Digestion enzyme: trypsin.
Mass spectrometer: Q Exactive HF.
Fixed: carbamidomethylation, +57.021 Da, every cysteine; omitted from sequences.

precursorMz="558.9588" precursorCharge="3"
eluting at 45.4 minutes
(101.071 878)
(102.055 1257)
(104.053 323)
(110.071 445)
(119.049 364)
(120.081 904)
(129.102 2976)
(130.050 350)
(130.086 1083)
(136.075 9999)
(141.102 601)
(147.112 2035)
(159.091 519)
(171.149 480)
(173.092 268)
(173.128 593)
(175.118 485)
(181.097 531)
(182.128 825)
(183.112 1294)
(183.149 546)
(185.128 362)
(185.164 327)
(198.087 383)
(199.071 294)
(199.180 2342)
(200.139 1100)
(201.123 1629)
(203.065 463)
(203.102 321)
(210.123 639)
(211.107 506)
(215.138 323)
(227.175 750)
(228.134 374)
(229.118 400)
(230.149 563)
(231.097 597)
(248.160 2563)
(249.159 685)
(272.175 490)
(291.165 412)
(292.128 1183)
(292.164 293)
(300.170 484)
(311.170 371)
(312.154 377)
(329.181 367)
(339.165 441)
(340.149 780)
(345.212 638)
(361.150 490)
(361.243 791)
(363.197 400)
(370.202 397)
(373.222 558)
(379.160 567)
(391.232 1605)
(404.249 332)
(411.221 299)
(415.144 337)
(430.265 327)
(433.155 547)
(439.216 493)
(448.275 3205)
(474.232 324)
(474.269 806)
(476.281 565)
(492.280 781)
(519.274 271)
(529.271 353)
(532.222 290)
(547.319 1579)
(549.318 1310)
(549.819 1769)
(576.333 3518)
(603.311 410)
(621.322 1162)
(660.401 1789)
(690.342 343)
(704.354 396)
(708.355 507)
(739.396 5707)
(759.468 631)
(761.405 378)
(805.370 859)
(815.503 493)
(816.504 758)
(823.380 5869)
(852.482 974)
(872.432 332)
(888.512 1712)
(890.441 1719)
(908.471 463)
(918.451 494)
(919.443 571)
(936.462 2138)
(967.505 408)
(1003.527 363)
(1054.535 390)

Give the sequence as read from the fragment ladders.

Since the precursor at m/z 558.9588 has charge 3+, its neutral mass is 1673.855 Da.

y series | from C-terminus | start H2O + H+ (19.018):
y1 147.112: +128.094 = K
y2 248.160: +101.048 = T
y3 361.243: +113.083 = L/I
y4 448.275: +87.032 = S
y5 576.333: +128.058 = Q
y6 739.396: +163.063 = Y
y7 852.482: +113.086 = L/I
y8 967.505: +115.023 = D
y9 1054.535: +87.030 = S
Step from the final y ion to the whole peptide (MH+): 620.33 = an unassigned stretch

b series | from N-terminus | start H+ (1.007):
b2 292.164: +291.157 = a gap consistent with K + Y
b3 391.232: +99.068 = V
b4 492.280: +101.048 = T
b5 621.322: +129.042 = E
b6 708.355: +87.033 = S
b7 823.380: +115.025 = D
b8 936.462: +113.082 = L/I

These singly charged ions give only part of the sequence: <gap 291.157>VTESDLYQSLTK. L stands for leucine or isoleucine, which have the same mass.

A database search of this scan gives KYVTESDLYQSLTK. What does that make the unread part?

The gap of 291.157 is KY, calculated 291.158.
The whole peptide comes to 1673.851 Da, against 1673.855 measured.

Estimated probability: 0.99
Fragment annotation: [(147.112, "y1"), (248.160, "y2"), (361.243, "y3"), (448.275, "y4"), (576.333, "y5"), (739.396, "y6"), (370.202, "y6²⁺"), (852.482, "y7"), (967.505, "y8"), (1054.535, "y9"), (292.164, "b2"), (391.232, "b3"), (492.280, "b4"), (621.322, "b5"), (708.355, "b6"), (823.380, "b7"), (936.462, "b8"), (129.102, "y1-H2O"), (130.086, "y1-NH3"), (230.149, "y2-H2O"), (430.265, "y4-H2O"), (373.222, "b3-H2O"), (474.269, "b4-H2O"), (603.311, "b5-H2O"), (690.342, "b6-H2O"), (805.370, "b7-H2O"), (918.451, "b8-H2O"), (919.443, "b8-NH3"), (908.471, "a8"), (173.128, "VT-CO internal"), (183.112, "VT-H2O internal"), (201.123, "VT internal"), (203.065, "SD internal"), (203.102, "TE-CO internal"), (215.138, "LT internal"), (229.118, "DL internal"), (231.097, "TE internal"), (292.128, "YQ internal"), (311.170, "QSL-H2O internal"), (329.181, "QSL internal"), (361.150, "YQS-H2O internal"), (379.160, "YQS internal"), (433.155, "TESD internal"), (101.071, "Q immonium"), (102.055, "E immonium"), (136.075, "Y immonium")]
Likely co-fragmented peptide: QVEVLALTSR, 2+, precursor 558.32. Ions: y1 175.118, b2 228.134, y3 363.197, y4 476.281, y5 547.319, y6 660.401, y7 759.468, y8 888.512